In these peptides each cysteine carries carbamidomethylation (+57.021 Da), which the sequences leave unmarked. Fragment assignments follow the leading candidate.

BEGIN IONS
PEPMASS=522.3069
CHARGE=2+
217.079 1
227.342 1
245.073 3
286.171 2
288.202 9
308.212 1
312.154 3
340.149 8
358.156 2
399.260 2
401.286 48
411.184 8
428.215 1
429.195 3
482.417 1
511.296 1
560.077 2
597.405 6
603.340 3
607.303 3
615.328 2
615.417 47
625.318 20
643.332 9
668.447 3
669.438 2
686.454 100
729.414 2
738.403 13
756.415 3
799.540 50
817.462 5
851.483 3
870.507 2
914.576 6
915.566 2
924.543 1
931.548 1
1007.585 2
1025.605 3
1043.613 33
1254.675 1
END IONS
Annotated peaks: 288.20 is y2, 401.29 is y3, 615.42 is y4, 308.21 is y4(2+), 686.45 is y5, 799.54 is y6, 914.58 is y7, 245.07 is b2, 358.16 is b3, 429.20 is b4, 643.33 is b5, 756.42 is b6, 597.41 is y4-H2O, 669.44 is y5-NH3, 340.15 is b3-H2O, 411.18 is b4-H2O, 625.32 is b5-H2O, 738.40 is b6-H2O, 851.48 is b7-H2O, 217.08 is a2, 1043.61 is p, 399.26 is int. IAK[+86.0368]
Peptide call: EDIAK[+86.0368]LLR
Estimated confidence: 85%
Molecular formula: C46H82N12O15
Mass error: -2.9 ppm
Explained intensity: 90%
Bond coverage: 6 of 7
Precursor neutral mass: 1042.599 Da

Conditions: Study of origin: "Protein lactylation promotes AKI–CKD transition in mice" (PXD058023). The material is from Mus musculus. The sample: material: kidney. Proteins were proteolysed with trypsin. The spectra were recorded on timsTOF Pro. The software merged each recognised isotope cluster into one peak at charge 1.